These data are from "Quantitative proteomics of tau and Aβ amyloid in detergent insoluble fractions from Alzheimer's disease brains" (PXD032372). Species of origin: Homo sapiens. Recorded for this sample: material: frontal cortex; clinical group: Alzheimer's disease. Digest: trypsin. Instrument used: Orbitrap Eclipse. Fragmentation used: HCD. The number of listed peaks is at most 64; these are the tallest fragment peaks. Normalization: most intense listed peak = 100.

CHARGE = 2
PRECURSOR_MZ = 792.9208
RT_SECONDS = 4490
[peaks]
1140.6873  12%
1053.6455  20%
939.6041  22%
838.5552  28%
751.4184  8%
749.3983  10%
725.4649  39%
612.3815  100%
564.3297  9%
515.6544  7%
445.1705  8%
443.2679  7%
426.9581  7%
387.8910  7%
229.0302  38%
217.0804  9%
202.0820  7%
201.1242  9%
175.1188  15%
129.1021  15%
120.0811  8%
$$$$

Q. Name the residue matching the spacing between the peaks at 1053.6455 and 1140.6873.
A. Difference 87.0418, in line with serine (S) (residue mass 87.0320).

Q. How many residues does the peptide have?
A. It has 14 residues.

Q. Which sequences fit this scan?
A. TDNNSNTLLPLQVR, 0.99

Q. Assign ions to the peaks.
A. 612.3815 = y5, 725.4649 = y6, 838.5552 = y7, 939.6041 = y8, 1053.6455 = y9, 175.1188 = y1, 1140.6873 = y10, 217.0804 = b2, 445.1705 = b4, 202.0820 = NS internal

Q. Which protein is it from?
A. Cytoplasmic polyadenylation element-binding protein 2 (CPEB2, Q7Z5Q1), residues 200 to 213.

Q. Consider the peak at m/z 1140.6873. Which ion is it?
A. At m/z 1140.6873: y10, corresponding to the last 10 residues (SNTLLPLQVR), charge 1+.

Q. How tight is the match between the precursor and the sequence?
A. Theory gives m/z 792.9206; the error is then +0.2 ppm.

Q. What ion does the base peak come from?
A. m/z 612.3815: y5, the last 5 residues (PLQVR), charge 1+.